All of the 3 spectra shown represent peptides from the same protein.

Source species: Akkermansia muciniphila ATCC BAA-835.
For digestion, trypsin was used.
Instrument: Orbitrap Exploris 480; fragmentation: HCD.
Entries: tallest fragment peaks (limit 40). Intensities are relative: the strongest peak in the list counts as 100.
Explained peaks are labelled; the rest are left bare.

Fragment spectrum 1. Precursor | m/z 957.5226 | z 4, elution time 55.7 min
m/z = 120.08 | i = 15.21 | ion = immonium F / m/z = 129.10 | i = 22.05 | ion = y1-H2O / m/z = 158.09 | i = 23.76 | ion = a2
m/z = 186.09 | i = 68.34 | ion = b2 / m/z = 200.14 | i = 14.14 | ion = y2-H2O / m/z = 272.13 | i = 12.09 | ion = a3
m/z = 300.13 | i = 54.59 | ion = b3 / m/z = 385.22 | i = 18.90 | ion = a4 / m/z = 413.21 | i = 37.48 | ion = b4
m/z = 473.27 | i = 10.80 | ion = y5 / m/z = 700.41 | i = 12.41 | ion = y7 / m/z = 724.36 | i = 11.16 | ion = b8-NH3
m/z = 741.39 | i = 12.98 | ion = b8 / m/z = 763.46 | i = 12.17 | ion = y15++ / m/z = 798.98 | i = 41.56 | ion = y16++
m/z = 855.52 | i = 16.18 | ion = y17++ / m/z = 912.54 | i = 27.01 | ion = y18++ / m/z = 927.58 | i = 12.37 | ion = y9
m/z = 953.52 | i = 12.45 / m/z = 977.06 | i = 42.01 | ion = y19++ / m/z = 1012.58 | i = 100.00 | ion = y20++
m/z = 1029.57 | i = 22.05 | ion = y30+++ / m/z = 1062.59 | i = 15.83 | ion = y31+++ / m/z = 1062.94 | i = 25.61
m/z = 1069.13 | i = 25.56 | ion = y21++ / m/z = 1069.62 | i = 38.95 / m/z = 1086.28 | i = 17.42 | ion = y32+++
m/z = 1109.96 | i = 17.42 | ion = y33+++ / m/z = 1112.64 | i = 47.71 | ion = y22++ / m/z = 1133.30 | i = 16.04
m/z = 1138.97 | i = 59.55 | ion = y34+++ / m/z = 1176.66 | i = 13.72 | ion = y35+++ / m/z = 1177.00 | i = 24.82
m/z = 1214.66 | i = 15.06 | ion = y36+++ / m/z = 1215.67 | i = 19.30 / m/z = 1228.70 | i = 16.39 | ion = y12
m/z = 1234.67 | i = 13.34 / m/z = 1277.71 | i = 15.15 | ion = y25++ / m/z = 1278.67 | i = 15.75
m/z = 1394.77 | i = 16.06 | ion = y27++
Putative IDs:
1. NANISAAVGKLSFSNESIAENIAALIDSVVKARPASAK | secure

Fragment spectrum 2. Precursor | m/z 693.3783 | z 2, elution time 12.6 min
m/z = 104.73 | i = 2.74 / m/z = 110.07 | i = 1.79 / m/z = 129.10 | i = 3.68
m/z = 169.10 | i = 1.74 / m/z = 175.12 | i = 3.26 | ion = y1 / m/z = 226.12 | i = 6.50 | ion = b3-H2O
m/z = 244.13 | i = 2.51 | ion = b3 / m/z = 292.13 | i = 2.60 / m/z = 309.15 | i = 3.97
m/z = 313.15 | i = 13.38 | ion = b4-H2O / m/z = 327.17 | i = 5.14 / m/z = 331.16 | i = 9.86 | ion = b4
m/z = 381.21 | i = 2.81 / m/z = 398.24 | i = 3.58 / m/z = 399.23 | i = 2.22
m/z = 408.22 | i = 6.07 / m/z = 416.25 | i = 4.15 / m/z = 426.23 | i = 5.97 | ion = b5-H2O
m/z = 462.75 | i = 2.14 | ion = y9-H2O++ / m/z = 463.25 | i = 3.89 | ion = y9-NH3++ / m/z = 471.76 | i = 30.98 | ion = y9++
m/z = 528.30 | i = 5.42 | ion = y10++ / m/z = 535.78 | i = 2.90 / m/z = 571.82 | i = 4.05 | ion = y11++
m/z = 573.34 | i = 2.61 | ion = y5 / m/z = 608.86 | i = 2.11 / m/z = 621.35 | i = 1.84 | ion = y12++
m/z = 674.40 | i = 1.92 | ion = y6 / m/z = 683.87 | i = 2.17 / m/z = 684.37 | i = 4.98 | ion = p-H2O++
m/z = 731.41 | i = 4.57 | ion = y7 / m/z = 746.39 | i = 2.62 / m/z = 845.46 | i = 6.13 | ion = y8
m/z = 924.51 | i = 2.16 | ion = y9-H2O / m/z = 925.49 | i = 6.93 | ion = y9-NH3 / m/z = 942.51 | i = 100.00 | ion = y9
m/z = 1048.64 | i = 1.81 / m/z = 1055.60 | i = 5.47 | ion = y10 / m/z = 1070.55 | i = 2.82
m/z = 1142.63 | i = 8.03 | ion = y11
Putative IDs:
1. GSVSLPNGTGKNVR | secure

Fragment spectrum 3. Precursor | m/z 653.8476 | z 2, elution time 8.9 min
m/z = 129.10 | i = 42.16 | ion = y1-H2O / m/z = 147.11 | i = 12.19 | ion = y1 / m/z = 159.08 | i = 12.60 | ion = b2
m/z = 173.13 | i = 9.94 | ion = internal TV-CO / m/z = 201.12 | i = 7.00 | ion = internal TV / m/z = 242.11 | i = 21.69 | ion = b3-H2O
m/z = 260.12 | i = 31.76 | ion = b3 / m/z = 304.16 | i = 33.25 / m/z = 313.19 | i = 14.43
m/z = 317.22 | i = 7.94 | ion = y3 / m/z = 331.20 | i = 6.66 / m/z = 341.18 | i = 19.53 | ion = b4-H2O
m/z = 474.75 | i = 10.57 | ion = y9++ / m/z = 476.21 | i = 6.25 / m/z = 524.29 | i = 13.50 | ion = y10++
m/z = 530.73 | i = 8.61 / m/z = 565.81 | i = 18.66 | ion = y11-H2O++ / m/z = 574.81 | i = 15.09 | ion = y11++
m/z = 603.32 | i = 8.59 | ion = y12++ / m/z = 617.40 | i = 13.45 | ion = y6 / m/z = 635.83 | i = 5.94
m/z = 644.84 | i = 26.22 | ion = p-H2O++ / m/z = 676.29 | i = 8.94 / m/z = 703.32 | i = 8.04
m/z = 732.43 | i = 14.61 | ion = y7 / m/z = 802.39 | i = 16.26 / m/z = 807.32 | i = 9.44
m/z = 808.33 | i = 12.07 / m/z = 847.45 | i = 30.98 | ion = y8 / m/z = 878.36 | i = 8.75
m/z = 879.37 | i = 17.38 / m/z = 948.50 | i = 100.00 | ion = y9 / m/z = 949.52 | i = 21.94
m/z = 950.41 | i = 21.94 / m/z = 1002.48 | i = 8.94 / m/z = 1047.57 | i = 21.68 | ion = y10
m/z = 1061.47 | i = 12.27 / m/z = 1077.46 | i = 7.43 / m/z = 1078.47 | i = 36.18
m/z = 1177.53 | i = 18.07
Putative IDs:
1. TGTVTDDTAKAVK | secure

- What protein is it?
  Large ribosomal subunit protein uL1 (rplA, B2UQY5).

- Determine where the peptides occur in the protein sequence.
  GSVSLPNGTGKNVR (62-75), TGTVTDDTAKAVK (143-155), NANISAAVGKLSFSNESIAENIAALIDSVVKARPASAK (169-206).

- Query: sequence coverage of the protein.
  28%, that is 65 of 233 residues.